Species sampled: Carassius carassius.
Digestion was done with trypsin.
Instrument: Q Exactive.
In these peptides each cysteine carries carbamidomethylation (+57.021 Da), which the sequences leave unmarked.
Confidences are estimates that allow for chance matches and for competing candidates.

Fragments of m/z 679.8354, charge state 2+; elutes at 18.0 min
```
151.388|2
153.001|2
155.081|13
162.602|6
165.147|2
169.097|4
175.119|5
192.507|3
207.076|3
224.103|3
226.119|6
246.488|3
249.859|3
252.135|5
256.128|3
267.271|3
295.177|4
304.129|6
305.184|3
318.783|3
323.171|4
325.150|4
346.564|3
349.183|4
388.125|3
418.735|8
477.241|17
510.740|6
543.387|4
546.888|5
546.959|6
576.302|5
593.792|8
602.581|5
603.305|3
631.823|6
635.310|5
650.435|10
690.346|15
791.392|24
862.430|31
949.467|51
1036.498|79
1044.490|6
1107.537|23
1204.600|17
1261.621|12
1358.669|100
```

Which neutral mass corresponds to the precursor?
1357.656 Da [(m/z − 1.00728) × 2].

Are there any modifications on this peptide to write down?
None.

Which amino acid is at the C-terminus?
Arginine, R.

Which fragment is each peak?
  155.081 b2
  169.097 internal PA
  175.119 y1
  226.119 internal GPA
  252.135 b3
  256.128 internal PAS
  295.177 a4
  323.171 b4
  349.183 y3
  477.241 y5
  576.302 y6
  593.792 y13-18^2+
  690.346 y7
  791.392 y8
  862.430 y9
  949.467 y10
  1036.498 y11
  1107.537 y12
  1204.600 y13
  1261.621 y14
  1358.669 p

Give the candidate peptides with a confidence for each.
  PGPASSATNVGASSR, probability 99%

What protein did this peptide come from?
Protein transport protein Sec61 subunit beta (LOC113116634, A0A6P6R4H3, Carassius auratus), residues 2 to 16.

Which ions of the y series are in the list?
y1, y3, y5, y6, y7, y8, y9, y10, y11, y12, y13 and y14.